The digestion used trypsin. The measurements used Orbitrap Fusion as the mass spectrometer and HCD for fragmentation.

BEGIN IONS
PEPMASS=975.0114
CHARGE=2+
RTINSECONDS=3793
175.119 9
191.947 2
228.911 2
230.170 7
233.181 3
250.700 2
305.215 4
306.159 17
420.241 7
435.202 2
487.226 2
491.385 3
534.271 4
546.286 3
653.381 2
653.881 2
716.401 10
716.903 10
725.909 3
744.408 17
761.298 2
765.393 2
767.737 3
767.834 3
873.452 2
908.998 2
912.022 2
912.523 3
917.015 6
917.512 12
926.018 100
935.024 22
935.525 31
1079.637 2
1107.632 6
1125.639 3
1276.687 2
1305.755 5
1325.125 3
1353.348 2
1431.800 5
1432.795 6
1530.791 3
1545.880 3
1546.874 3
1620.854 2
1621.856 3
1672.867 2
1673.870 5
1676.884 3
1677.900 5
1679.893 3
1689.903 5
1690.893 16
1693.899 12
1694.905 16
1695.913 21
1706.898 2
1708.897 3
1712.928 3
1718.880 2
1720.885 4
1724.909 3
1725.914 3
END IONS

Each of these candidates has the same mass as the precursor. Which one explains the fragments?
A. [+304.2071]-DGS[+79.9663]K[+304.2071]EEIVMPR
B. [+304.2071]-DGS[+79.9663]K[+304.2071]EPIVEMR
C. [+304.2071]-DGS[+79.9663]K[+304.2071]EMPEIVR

Best fit: B
The matched b and y ions number 7 for A, 10 for B and 7 for C.

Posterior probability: 99%
Fragment ions: 175.119 = y1 +R; 306.159 = y2 +M; 435.202 = y3 +E; 534.271 = y4 +V; 744.408 = y6 +PI; 873.452 = y7 +E; 1305.755 = y8 +K[+304.2071]; 653.381 = y8^2; 765.393 = y10^2 +GS[+79.9663]; 420.241 = b1 +[+304.2071]-D; 1431.800 = y10-H3PO4; 716.401 = y10-H3PO4^2; 546.286 = b3-H3PO4; 1107.632 = b5-H3PO4; 1545.880 = b9-H3PO4; 926.018 = precursor-H3PO4^2; 305.215 = cleaved tag; 653.881 = y8^2+i; 716.903 = y10-H3PO4^2+i; 1432.795 = y10-H3PO4+i; 1546.874 = b9-H3PO4+i